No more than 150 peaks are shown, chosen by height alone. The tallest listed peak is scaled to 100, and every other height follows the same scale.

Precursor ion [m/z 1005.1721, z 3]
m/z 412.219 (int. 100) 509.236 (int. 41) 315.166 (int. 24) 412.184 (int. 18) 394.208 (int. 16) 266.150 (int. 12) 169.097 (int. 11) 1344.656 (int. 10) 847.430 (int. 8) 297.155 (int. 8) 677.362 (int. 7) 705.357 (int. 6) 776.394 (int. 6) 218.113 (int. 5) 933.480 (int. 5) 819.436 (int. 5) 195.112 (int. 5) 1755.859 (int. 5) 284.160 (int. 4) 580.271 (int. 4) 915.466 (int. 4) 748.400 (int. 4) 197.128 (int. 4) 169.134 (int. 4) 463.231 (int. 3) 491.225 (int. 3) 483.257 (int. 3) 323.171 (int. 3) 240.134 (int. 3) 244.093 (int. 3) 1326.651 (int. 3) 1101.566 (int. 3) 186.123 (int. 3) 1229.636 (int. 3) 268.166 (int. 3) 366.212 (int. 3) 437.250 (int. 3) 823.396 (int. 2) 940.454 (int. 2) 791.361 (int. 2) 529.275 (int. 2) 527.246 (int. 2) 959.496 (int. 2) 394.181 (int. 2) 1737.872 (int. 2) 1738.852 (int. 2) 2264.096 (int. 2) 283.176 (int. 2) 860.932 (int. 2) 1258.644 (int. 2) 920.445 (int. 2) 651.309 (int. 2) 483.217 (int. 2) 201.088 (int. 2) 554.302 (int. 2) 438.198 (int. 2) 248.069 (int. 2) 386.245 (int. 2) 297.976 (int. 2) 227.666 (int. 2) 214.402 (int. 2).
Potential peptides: {"EFKKGQSGAPAQDPAATAPPAQDPVAAPPAQ": "90%"}
Mods: none
Precursor error: +0.1 ppm
Intensity explained: 78%
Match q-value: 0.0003
Protein: DUF7087 domain-containing protein (CELE_F17E9.5, O61521)
Position in protein: 132-162
Organism: Caenorhabditis elegans
Residues whose order the peaks leave open: E1-A9, P10-A11, P14-A18, P19-D23, P24-A26, A30-Q31
Ion assignments:
218.113 y2
315.166 y3
412.219 y4
483.257 y5
1258.644 y13
933.480 b9
1101.566 b11
1229.636 b12
1344.656 b13
1755.859 b18
2264.096 b23
201.088 y2-NH3
297.155 y3-H2O
847.430 y9-H2O
394.208 b7-H2O^2
915.466 b9-H2O
1326.651 b13-H2O
1737.872 b18-H2O
1738.852 b18-NH3
169.097 int. AP
169.134 int. PV-CO
186.123 int. KG
195.112 int. PP
197.128 int. PV
240.134 int. APA
244.093 int. QD
266.150 int. APP
268.166 int. PVA
412.184 int. PAQD
509.236 int. PAQDP
580.271 int. PAQDPA

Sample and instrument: Sample: Caenorhabditis elegans. Recorded for this sample: strain: syp-4::ha(ie29); gfp::cosa-1(meIs8); genotype: HA-tagged SYP-4, GFP-tagged COSA-1; material: meiotic nuclei from germline; time: young adult (48 hours after L1); medium: peptone-enriched nematode growth medium with E. coli OP50; treatment: bait: anti-HA antibody (SYP-4::HA); extract: anti-HA immunoprecipitation, in-gel digestion. The digestion used chymotrypsin.